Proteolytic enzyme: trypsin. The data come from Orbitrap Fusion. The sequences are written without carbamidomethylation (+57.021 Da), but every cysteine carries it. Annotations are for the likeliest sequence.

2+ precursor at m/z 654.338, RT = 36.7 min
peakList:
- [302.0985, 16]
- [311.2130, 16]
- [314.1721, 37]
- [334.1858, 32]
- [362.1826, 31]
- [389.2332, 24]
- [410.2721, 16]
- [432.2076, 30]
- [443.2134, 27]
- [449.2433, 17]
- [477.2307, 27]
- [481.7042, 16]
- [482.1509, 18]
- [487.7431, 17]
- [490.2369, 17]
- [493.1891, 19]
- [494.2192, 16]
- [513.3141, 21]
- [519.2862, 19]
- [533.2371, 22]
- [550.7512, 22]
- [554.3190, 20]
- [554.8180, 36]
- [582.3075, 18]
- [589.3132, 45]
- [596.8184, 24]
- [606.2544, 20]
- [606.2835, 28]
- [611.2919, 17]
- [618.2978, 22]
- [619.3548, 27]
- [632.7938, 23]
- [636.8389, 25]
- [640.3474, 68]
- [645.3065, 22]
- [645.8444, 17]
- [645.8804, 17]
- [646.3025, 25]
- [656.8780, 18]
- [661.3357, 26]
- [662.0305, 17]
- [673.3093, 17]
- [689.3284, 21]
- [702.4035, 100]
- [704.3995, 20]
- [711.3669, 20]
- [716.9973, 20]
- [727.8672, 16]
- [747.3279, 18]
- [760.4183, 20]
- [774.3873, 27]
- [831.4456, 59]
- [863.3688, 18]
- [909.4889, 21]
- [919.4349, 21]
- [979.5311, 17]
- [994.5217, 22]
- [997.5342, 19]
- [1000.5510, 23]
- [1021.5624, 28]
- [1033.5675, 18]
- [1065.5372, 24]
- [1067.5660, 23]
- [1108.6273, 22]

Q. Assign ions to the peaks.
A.
m/z 314.17: b3
m/z 389.23: y3
m/z 443.21: internal-ELAE
m/z 477.23: b4
m/z 493.19: internal-EAYE
m/z 589.31: y5
m/z 606.28: b5
m/z 702.40: y6
m/z 831.45: y7
m/z 919.43: b8
m/z 994.52: y8
m/z 1065.54: y9

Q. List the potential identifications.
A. IEAYELAEELK
P(correct): 99%
Other possibilities: none found

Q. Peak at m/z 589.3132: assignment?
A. m/z 589.3132 corresponds to y5, i.e. the last 5 residues (AEELK), charge 1+.

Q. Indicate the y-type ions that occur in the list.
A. y3, y5, y6, y7, y8 and y9.

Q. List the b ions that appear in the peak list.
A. b3, b4, b5 and b8.